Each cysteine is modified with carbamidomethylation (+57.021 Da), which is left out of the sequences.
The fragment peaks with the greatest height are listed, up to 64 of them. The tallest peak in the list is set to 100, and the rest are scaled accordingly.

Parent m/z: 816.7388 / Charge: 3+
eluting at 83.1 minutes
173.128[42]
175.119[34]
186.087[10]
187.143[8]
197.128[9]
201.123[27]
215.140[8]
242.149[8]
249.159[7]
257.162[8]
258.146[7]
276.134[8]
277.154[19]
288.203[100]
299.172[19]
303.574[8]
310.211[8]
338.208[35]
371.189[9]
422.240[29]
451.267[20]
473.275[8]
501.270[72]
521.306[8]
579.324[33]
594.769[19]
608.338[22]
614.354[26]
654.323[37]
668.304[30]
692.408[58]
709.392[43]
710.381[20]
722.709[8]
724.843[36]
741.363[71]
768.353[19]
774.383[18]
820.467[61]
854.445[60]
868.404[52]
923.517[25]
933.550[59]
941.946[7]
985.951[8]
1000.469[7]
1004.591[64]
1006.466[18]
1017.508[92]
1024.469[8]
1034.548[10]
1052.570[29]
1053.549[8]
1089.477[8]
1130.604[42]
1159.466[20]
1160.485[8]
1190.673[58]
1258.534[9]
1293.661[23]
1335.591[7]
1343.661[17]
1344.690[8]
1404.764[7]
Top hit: NALEEAGCQADVWALQLQLYR (prob. 0.99)
Mods: only the fixed ones
Calculated mass: 2447.1903 Da
Precursor error: +1.7 ppm
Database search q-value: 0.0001
Marked peaks: 175.119 -> y1 +R | 451.267 -> y3 +LY | 579.324 -> y4 +Q | 692.408 -> y5 +L | 820.467 -> y6 +Q | 933.550 -> y7 +L | 1004.591 -> y8 +A | 1190.673 -> y9 +W | 1404.764 -> y11 +DV | 186.087 -> b2 +NA | 299.172 -> b3 +L | 1159.466 -> b11 | 1258.534 -> b12 +V

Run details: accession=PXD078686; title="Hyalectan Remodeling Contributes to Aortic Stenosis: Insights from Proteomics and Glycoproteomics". Biological source: Homo sapiens. Recorded for this sample: material: aortic valve leaflet; extract: 4 M guanidine hydrochloride extract (core matrisome), deglycosylated. Proteins were subjected to digestion with trypsin. Instrument and fragmentation method: Q Exactive HF, HCD.